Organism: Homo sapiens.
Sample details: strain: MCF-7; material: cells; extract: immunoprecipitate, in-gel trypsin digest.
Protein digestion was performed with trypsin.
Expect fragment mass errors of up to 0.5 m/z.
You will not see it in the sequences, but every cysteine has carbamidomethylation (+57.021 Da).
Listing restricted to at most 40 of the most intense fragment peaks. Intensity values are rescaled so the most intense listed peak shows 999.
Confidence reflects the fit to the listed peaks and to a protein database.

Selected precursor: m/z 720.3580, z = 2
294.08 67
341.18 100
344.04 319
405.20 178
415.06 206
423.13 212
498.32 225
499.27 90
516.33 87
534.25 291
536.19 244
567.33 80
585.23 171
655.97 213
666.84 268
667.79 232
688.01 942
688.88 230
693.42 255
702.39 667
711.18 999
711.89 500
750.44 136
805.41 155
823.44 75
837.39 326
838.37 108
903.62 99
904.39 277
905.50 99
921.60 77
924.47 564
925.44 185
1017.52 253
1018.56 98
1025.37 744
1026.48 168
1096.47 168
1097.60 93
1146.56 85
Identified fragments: 294.08 -> y2+, 344.04 -> b3+, 405.20 -> y3-H2O+, 415.06 -> b4+, 423.13 -> y3+, 498.32 -> b5-H2O+, 499.27 -> b5-H2O+ isotope, 516.33 -> b5+, 536.19 -> y4+, 585.23 -> b6-H2O+, 711.18 -> prec-H2O++, 750.44 -> y6+, 805.41 -> b8+, 837.39 -> y7+, 838.37 -> y7+ isotope, 904.39 -> b9+, 905.50 -> b9+ isotope, 924.47 -> y8+, 925.44 -> y8+ isotope, 1017.52 -> b10+, 1018.56 -> b10+ isotope, 1025.37 -> y9+, 1026.48 -> y9+ isotope, 1096.47 -> y10+, 1097.60 -> y10+ isotope, 1146.56 -> b11+
Best candidate: (+26)-LGFATSSDVIEM(ox)K (probable, 85%)
Modified residues: an acetaldehyde adduct on the N-terminus and oxidation on M12
Calculated mass: 1438.7014 Da
Error: +0.0 ppm
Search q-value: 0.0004
Protein: Exosome RNA helicase MTR4 (MTREX, P42285)
Location: 861-873
Taxon: Homo sapiens
Precursor neutral mass: 1438.701 Da